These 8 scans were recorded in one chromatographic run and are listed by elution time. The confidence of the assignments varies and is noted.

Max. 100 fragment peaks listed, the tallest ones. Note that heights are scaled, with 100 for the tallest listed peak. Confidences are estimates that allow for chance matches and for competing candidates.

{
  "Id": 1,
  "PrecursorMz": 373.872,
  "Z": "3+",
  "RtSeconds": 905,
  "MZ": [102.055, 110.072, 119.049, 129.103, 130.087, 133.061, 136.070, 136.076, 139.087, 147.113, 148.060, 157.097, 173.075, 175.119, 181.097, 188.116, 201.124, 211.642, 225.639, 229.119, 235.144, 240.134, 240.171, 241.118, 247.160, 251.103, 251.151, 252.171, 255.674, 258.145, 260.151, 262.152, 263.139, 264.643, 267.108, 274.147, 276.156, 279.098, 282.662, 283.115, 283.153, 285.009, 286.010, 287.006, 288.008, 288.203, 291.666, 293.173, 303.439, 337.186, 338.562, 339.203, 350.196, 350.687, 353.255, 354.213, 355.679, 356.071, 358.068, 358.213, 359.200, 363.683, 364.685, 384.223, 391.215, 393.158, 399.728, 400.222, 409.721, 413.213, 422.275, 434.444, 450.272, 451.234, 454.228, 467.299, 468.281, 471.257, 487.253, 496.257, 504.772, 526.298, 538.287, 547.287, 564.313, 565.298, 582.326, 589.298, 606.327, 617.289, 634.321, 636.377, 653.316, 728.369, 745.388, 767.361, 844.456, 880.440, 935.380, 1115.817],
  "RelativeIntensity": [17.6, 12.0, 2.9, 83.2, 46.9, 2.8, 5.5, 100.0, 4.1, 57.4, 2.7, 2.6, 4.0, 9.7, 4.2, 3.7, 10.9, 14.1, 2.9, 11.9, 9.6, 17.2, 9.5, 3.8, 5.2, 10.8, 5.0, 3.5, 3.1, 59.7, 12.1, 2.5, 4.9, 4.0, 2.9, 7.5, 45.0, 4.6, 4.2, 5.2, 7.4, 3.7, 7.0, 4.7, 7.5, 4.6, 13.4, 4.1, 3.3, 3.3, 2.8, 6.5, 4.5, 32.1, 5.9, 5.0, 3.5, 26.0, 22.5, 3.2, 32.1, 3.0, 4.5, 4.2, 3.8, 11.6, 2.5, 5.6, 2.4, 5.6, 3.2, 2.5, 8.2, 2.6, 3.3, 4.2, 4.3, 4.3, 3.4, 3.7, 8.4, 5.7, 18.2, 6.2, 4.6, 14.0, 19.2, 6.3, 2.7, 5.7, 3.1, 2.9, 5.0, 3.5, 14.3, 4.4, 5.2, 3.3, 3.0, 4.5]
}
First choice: not identified

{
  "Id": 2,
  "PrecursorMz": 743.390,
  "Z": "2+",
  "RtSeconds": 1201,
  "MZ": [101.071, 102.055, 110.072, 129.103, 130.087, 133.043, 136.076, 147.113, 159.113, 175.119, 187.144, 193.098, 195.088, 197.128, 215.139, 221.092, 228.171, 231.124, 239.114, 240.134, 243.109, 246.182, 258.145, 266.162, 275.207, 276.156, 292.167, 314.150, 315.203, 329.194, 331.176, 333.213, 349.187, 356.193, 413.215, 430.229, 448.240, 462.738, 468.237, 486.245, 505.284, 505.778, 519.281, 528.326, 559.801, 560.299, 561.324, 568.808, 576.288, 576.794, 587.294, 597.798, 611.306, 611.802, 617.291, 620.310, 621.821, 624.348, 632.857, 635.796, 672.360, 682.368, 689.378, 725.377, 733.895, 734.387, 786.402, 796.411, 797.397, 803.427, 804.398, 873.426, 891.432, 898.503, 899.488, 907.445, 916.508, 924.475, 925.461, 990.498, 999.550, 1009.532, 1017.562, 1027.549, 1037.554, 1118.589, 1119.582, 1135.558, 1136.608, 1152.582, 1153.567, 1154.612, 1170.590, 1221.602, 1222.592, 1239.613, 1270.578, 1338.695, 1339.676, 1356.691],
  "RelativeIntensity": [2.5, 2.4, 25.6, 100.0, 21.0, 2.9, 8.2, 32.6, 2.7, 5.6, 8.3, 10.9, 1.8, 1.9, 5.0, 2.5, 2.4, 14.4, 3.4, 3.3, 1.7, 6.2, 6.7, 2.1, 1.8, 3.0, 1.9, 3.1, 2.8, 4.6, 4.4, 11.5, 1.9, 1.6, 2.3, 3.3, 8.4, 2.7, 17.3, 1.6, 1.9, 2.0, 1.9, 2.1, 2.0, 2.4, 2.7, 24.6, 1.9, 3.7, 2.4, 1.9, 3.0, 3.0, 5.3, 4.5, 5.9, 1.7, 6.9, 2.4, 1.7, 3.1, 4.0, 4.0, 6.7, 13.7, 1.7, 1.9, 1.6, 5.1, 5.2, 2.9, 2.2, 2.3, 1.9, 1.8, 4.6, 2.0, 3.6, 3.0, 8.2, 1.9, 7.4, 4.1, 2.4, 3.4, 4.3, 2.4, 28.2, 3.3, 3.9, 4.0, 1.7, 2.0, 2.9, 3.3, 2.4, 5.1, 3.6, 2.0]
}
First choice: GYKHTLN[-17.0265]QIDSVK 45%; or GYKHTLNQ[-17.0265]IDSVK 15%
Too few site-determining ions to place the modification firmly.
Annotated peaks (best match): Q immonium 101.07, H immonium 110.07, y1-H2O 129.10, y1-NH3 130.09, Y immonium 136.08, y1 147.11, a2 193.10, b2 221.09, y2-H2O 228.17, y2 246.18, y3-H2O 315.20, b3-H2O 331.18, y3 333.21, b3 349.19, y4-H2O 430.23, y4 448.24, b4-H2O 468.24, b4 486.25, y10-H2O^2 560.30, y5 561.32, b5 587.29, b11-H2O^2 611.80, y11-H2O^2 624.35, y6-NH3 672.36, b6-H2O 682.37, y6 689.38, parent-H2O^2 734.39, y7 786.40, b7 797.40, y8 899.49, b8-H2O 907.45, b8 925.46, y10-H2O 1119.58, b10-H2O 1135.56, b10 1153.57, b11-H2O 1222.59, b12 1339.68

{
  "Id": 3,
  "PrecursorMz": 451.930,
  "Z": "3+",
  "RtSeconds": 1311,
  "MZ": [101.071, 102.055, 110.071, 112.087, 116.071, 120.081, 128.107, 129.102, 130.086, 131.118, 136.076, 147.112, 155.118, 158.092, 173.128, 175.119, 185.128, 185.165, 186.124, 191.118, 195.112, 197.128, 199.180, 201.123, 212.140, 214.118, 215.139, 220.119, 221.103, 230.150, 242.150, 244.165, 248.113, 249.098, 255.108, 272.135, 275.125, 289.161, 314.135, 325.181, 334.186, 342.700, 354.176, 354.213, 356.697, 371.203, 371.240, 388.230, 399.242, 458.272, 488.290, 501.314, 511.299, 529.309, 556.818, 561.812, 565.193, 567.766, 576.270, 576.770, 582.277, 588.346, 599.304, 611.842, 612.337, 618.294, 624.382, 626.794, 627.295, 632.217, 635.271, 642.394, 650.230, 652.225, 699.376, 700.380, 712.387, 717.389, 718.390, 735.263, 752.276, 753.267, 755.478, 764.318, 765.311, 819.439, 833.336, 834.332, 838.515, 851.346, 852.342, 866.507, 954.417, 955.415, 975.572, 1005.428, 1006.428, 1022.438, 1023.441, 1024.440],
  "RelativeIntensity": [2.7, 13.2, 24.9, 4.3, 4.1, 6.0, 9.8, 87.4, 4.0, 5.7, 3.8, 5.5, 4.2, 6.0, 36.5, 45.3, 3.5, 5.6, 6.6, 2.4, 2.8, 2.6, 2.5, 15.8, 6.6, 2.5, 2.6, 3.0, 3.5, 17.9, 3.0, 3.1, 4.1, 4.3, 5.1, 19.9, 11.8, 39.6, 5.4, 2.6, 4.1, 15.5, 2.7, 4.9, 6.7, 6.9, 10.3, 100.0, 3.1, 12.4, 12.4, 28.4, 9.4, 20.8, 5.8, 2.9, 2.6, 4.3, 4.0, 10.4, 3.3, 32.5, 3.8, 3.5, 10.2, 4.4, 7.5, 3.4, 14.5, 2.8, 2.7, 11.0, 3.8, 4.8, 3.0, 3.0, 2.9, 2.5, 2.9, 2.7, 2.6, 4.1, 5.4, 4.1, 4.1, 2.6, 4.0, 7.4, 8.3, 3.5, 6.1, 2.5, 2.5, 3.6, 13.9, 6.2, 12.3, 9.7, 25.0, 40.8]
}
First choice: IQHHT[-18.0106]LLASPVR 90%
Explained intensity: 25%
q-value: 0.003
Annotated peaks: Q immonium 101.07, H immonium 110.07, R-NH3 immonium 112.09, y1-NH3 158.09, y1 175.12, y3^2 186.12, b2 242.15, internal HT[-18.0106]L 334.19, y3-NH3 354.21, b6^2 356.70, y3 371.24, y4 458.27, y9^2 488.29, y5-H2O 511.30, y5 529.31, y10^2 556.82, b5-NH3 582.28, b5 599.30, y11-H2O^2 611.84, y11-NH3^2 612.34, y6-H2O 624.38, y6 642.39, b6 712.39, y7 755.48, y8 838.52, y9 975.57

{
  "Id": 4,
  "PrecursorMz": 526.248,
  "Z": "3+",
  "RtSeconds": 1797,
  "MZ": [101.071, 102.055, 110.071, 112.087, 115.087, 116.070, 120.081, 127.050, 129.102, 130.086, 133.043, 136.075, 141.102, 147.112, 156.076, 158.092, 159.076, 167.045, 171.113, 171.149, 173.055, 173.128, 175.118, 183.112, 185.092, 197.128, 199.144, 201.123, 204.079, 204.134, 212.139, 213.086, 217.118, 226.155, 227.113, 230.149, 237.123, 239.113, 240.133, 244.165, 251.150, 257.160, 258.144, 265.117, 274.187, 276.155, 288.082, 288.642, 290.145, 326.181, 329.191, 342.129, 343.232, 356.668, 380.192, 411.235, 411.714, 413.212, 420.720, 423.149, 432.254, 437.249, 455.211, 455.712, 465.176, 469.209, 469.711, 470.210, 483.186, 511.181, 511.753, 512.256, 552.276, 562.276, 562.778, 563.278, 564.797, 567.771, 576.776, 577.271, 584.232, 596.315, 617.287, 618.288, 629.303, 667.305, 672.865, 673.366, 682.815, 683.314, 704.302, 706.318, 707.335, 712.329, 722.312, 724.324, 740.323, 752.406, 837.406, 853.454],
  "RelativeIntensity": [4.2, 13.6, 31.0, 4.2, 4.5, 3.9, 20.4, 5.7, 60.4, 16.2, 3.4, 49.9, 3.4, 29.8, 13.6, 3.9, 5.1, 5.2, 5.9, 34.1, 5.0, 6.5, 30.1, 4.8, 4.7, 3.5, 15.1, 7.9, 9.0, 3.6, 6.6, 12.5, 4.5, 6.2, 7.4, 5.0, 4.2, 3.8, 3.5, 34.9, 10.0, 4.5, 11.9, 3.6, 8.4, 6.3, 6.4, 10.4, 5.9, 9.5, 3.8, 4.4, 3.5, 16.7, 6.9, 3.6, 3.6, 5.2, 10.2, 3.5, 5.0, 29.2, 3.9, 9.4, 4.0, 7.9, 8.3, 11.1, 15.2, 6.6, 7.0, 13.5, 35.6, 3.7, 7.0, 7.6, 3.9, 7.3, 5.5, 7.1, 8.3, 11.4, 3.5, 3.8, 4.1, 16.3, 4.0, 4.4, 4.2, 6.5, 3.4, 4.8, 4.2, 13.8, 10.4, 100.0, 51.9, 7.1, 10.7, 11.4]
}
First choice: KTYD[-18.0106]SYLGDDYVR 45%; or KTYDS[-18.0106]YLGDDYVR 35%; or KT[-18.0106]YDSYLGDDYVR 5%
Too few site-determining ions to place the modification firmly.
Annotated peaks (best match): R-NH3 immonium 112.09, Y immonium 136.08, y1-NH3 158.09, y1 175.12, b2-H2O 212.14, b2 230.15, y2-NH3 257.16, y2 274.19, internal GDD 288.08, y3 437.25, b8^2 455.71, internal YD[-18.0106]SY 511.18, y4 552.28, y5 667.31, y6-H2O 706.32, a6 712.33, b6-H2O 722.31, y6 724.32, b6 740.32, y7 837.41

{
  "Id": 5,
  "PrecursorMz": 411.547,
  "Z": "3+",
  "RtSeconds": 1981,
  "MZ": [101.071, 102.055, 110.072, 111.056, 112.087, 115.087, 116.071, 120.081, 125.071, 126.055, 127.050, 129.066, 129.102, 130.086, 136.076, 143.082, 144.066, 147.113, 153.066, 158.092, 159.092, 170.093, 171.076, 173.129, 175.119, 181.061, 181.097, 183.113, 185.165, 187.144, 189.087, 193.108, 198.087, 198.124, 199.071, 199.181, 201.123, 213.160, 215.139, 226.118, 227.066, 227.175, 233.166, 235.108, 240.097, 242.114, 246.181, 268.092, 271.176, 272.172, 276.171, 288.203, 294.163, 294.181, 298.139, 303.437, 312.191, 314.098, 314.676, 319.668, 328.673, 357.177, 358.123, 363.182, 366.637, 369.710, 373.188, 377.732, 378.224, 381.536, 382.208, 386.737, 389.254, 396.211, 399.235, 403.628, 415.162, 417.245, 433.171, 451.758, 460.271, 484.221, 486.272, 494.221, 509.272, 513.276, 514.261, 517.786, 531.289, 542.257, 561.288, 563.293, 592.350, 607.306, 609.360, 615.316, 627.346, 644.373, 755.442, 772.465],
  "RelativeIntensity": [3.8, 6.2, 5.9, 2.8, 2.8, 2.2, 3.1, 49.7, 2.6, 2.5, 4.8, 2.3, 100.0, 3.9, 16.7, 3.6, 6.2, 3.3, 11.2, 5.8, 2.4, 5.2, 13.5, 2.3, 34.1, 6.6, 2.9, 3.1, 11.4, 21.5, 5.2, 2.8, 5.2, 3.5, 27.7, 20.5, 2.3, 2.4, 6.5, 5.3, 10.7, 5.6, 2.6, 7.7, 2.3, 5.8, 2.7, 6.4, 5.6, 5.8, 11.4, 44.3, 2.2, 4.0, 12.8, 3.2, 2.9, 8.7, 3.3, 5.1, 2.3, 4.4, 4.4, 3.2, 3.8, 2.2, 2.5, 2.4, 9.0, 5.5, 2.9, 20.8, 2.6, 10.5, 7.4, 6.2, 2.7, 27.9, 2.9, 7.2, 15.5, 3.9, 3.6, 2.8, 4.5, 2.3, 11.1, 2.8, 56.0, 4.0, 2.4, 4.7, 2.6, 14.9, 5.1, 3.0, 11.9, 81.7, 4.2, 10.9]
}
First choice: D[-18.0106]TDFKLNELR 45%; or DT[-18.0106]DFKLNELR 45%
Too few site-determining ions to place the modification firmly.
Annotated peaks (best match): E immonium 102.06, R-NH3 immonium 112.09, F immonium 120.08, y1-NH3 158.09, a2 171.08, y1 175.12, b2-H2O 181.06, b2 199.07, y2-NH3 271.18, internal FK 276.17, y2 288.20, b3 314.10, internal LNE 357.18, y6-H2O^2 377.73, y6-NH3^2 378.22, y6^2 386.74, internal FKL 389.25, y3-H2O 399.24, y3 417.25, y7-NH3^2 451.76, y7^2 460.27, y8-NH3^2 509.27, y4-H2O 513.28, y4-NH3 514.26, y8^2 517.79, y4 531.29, y5-NH3 627.35, y5 644.37, y6-NH3 755.44, y6 772.47

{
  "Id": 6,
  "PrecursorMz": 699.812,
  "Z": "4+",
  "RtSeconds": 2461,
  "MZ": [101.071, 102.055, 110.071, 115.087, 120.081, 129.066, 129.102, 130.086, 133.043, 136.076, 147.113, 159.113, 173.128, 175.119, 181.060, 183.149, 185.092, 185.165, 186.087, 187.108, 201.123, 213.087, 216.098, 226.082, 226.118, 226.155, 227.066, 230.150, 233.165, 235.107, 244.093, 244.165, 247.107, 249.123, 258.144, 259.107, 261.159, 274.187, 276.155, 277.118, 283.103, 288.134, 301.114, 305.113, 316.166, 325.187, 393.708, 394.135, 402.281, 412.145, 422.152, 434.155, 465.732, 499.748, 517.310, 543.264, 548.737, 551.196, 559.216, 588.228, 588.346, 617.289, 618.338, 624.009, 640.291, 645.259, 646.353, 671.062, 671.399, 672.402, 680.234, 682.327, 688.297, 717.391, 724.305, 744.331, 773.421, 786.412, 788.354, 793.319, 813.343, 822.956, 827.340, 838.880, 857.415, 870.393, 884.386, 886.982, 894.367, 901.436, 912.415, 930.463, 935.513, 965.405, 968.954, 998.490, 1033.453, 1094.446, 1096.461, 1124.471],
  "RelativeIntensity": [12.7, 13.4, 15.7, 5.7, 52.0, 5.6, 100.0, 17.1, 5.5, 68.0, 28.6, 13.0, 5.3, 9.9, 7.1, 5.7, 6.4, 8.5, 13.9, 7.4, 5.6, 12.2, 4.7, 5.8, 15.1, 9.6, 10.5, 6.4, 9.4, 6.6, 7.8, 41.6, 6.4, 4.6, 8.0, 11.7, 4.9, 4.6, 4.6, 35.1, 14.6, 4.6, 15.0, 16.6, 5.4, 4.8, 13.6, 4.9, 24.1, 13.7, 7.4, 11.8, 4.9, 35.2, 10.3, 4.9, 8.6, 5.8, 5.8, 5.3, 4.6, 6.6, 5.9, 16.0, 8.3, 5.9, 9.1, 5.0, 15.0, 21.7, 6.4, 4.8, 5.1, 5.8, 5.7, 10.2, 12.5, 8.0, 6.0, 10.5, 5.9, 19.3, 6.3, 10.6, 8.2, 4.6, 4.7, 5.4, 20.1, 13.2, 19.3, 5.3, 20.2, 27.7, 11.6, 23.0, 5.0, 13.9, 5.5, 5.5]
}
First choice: QDGQFSVLFTKC[+57.0215]DSSPDS[+79.9663]AEDVRK 99%
Explained intensity: 44%
Annotated peaks: a1 101.07, E immonium 102.06, F immonium 120.08, y1-H2O 129.10, y1-NH3 130.09, C(cam) immonium 133.04, y1 147.11, a2 216.10, b2-H2O 226.08, b2-NH3 227.07, b2 244.09, b3-H2O 283.10, b3 301.11, y7-H3PO4^2 393.71, y3 402.28, b4-NH3 412.15, y9-H3PO4^2 499.75, y4 517.31, y10-H3PO4^2 543.26, y9^2 548.74, b5-NH3 559.22, b6-H2O 645.26, y5 646.35, y6 717.39, y13-H3PO4^2 724.31, b7-H2O 744.33, y7-H3PO4 786.41, y14-H3PO4^2 788.35, y15-H3PO4^2 838.88, b8-H2O 857.42, y7 884.39, y8-H3PO4 901.44, y16-H3PO4^2 912.42, y17-H3PO4^2 968.95, y9-H3PO4 998.49, y9 1096.46

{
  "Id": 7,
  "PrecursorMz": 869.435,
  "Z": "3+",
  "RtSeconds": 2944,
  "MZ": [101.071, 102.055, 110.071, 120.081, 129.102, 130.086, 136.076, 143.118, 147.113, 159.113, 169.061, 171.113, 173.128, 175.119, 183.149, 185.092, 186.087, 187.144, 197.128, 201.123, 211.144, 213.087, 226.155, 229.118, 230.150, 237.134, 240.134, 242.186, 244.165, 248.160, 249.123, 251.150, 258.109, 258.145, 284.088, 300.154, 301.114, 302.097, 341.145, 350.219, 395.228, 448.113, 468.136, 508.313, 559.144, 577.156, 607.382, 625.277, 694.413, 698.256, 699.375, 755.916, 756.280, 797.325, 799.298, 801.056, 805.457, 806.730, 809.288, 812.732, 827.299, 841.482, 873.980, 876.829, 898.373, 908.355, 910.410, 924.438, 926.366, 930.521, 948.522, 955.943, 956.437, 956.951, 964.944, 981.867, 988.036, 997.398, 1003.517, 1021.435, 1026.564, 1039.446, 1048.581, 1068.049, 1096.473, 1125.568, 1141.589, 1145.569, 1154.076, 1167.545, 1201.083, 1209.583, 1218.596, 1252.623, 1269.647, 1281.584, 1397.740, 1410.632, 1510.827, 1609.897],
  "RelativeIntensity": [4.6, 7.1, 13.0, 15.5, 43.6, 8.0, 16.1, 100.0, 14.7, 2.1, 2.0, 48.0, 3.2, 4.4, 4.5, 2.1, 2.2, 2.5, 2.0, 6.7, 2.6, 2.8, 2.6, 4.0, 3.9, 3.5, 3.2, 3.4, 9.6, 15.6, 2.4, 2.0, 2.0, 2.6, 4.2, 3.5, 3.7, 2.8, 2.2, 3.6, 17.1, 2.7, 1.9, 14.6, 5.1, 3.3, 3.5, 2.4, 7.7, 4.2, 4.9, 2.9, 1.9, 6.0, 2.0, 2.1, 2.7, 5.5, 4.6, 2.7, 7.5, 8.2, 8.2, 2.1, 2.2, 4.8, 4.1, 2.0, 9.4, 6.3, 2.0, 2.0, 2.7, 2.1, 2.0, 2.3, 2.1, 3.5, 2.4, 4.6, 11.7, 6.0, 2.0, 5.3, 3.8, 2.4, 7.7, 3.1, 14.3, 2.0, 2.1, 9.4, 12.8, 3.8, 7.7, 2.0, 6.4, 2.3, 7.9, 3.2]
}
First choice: AVEGDC[+57.0215]DIHVLKQDGQFSVLFTK 99%
Explained intensity: 75%
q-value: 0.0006
Annotated peaks: Q immonium 101.07, E immonium 102.06, H immonium 110.07, F immonium 120.08, y1-H2O 129.10, y1-NH3 130.09, a2 143.12, y1 147.11, b2 171.11, internal GQ 186.09, internal VE-CO 201.12, internal VE 229.12, y2-H2O 230.15, internal HV 237.13, internal LK 242.19, y2 248.16, internal FT 249.12, internal IH 251.15, internal EGD-H2O 284.09, b3 300.15, internal QDG 301.11, internal EGD 302.10, internal IHV 350.22, y3 395.23, internal GDC[+57.0215]D 448.11, y4 508.31, y5 607.38, y6 694.41, y12^2 699.38, y13^2 755.92, y14^2 805.46, y21^3 812.73, y7 841.48, y15^2 873.98, y16^2 930.52, b17^2 956.95, y17^2 988.04, b9 997.40, y9 1026.56, y18^2 1068.05, b10 1096.47, y19^2 1125.57, y10 1141.59, y20-NH3^2 1145.57, y20^2 1154.08, y21-H2O^2 1209.58, y21^2 1218.60, y11-NH3 1252.62, y11 1269.65, y12 1397.74, y13 1510.83, y14 1609.90

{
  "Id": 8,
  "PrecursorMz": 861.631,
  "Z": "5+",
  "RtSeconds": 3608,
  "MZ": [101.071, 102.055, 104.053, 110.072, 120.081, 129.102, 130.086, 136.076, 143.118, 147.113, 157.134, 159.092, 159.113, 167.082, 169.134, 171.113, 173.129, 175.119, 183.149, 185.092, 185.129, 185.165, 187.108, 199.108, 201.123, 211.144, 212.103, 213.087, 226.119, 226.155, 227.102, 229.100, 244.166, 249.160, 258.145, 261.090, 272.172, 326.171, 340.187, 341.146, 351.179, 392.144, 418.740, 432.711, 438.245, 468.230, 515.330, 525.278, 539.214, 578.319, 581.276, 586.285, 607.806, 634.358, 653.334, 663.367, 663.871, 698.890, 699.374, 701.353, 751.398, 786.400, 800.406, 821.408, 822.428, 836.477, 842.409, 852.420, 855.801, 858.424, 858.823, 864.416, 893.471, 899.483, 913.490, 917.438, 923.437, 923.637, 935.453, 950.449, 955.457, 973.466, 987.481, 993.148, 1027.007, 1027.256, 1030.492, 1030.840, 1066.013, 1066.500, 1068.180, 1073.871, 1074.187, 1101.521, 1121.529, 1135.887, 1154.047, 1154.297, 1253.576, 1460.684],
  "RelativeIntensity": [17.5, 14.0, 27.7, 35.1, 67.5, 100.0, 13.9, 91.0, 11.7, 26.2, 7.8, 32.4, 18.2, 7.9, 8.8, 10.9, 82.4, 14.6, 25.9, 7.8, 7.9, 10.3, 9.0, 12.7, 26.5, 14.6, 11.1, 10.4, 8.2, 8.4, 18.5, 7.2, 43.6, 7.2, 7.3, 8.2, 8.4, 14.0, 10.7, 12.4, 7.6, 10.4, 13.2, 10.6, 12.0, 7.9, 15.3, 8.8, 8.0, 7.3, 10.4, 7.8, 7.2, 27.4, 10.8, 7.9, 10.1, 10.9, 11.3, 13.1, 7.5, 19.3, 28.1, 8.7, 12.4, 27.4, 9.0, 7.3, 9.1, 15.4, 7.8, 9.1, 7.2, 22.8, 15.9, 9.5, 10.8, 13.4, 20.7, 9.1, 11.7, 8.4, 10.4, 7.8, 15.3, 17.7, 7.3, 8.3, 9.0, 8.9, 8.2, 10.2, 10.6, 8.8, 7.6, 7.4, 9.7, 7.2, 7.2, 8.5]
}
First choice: TVGGKEDVIWELLNHAQEHFGK[+58.0055]DKPDNFQLFQSPHGK 15%; or TVGGKEDVIWELLNHAQEHFGKDK[+58.0055]PDNFQLFQSPHGK 15%
Too few site-determining ions to place the modification firmly.
Annotated peaks (best match): Q immonium 101.07, E immonium 102.06, H immonium 110.07, F immonium 120.08, y1-H2O 129.10, y1-NH3 130.09, y1 147.11, W immonium 159.09, a2 173.13, y2-NH3 187.11, b2 201.12, b3 258.15, y4 438.25, y5 525.28, b11^2 607.81, y6 653.33, b8 786.40, y7 800.41, b9 899.48, y8 913.49, y23^3 917.44, y24^3 955.46, y25^3 993.15, y26^3 1030.84, y18-NH3^2 1066.01, y28^3 1135.89

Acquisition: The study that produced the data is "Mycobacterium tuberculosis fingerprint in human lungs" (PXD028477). The study's record names Homo sapiens and Mycobacterium tuberculosis H37Rv. Proof-of-concept study testing whether pulmonary tuberculosis can be diagnosed from exhaled breath condensate (EBC) by detecting Mycobacterium tuberculosis lipids, lipoarabinomannan and proteins. Label-free proteomics compared individual EBCs from smear-positive adult TB patients and culture- or smear-positive children with healthy adults, healthy children and adults with bacterial pneumonia, and followed some children during anti-TB treatment. Recorded for this sample: material: exhaled breath condensate; extract: total protein, trypsin digest. The protein sample was treated with trypsin for digestion. Instrument: Q Exactive HF-X.